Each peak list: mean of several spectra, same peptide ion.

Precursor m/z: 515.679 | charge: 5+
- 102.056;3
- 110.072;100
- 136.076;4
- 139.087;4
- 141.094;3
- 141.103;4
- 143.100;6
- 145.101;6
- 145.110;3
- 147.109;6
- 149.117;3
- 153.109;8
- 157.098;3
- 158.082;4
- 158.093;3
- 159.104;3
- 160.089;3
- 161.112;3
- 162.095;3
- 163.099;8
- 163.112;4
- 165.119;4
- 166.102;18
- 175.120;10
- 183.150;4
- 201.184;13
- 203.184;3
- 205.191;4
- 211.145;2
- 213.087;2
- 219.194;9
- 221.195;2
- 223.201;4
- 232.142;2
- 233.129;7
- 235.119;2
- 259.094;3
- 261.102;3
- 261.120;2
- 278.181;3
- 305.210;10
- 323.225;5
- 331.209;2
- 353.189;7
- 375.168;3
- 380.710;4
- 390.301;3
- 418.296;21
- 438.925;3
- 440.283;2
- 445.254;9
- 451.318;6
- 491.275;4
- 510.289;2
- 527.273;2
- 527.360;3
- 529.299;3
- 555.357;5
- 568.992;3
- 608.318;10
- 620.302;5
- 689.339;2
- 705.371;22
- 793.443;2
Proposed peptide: (+304.21)-IHPDK(+304.21)DVDGFHPYNVGR
Confidence in the match: 0.99
Calculated monoisotopic mass: 2573.3600 Da; Matched intensity: 58%; Cleavages seen: 11 of 16; From protein: Bifunctional protein FolD (folD, P24186); Protein positions: 114-130
Peak labels:
ion	m/z
imm(H)	110.07
imm(Y)	136.08
int(VG)	157.10
y1-NH3	158.09
y1	175.12
int(PD)	213.09
y2	232.14
int(PY-CO)	233.13
int(HP)	235.12
int(PY)	261.12
b2 2+	278.18
whole tag	305.21
y3	331.21
y6 2+	353.19
int(PYN)	375.17
a1	390.30
b1	418.30
b6 3+	438.93
y4	445.25
b8 3+	510.29
a2	527.36
b9 3+	529.30
b2	555.36
y5	608.32
y6	705.37
b9 2+	793.44

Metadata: Biological source: Escherichia coli. Precursors were fragmented using HCD.